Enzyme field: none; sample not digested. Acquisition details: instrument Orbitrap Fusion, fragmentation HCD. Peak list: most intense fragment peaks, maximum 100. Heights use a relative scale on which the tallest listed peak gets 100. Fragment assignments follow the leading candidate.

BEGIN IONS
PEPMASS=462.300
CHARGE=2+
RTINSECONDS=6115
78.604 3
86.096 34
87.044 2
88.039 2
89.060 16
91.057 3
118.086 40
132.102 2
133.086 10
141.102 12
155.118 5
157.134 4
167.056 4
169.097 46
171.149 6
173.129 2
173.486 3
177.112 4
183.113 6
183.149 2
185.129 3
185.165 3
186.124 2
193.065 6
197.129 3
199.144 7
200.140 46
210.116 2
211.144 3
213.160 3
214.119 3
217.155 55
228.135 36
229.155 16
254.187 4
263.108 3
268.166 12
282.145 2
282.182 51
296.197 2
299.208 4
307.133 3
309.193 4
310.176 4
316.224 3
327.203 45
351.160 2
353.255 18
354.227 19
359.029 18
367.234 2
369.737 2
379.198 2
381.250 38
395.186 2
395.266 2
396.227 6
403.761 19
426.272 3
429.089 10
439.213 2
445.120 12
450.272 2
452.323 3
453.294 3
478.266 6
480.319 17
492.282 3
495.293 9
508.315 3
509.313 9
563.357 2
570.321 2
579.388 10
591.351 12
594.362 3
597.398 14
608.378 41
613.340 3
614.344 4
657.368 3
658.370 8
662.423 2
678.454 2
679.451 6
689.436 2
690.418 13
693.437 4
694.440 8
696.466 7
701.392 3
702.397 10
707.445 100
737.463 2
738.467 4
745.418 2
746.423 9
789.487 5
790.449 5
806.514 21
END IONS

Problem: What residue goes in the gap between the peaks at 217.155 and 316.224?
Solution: The residue matching the gap of 99.069 is valine (V), residue mass 99.068.

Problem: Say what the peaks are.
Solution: 118.086 -> y1+, 217.155 -> y2+, 316.224 -> y3+, 597.398 -> y6+, 696.466 -> y7+, 228.135 -> b2+, 327.203 -> b3+, 495.293 -> b5+, 608.378 -> b6+, 707.445 -> b7+, 806.514 -> b8+, 199.144 -> y2-H2O+, 309.193 -> b3-H2O+, 310.176 -> b3-NH3+, 478.266 -> b5-NH3+, 591.351 -> b6-NH3+, 689.436 -> b7-H2O+, 690.418 -> b7-NH3+, 789.487 -> b8-NH3+, 200.140 -> a2+, 299.208 -> a3+, 679.451 -> a7+, 453.294 -> p-H2O++, 141.102 -> int. PA-CO, 157.134 -> int. AL-CO, 169.097 -> int. PA, 185.129 -> int. AL, 185.165 -> int. LV-CO, 197.129 -> int. VP, 213.160 -> int. LV, 268.166 -> int. VPA, 282.182 -> int. PAL, 381.250 -> int. LVPA, 480.319 -> int. PALVV, 86.096 -> Imm-L/I

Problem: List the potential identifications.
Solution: NLVPALVVV (confident, 99%)

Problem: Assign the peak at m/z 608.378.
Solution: m/z: 608.378 | Ion: b6+ | Description: the first 6 residues (NLVPAL), charge 1+

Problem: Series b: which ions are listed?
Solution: b2, b3, b5, b6, b7 and b8.

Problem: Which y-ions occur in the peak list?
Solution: y1, y2, y3, y6 and y7.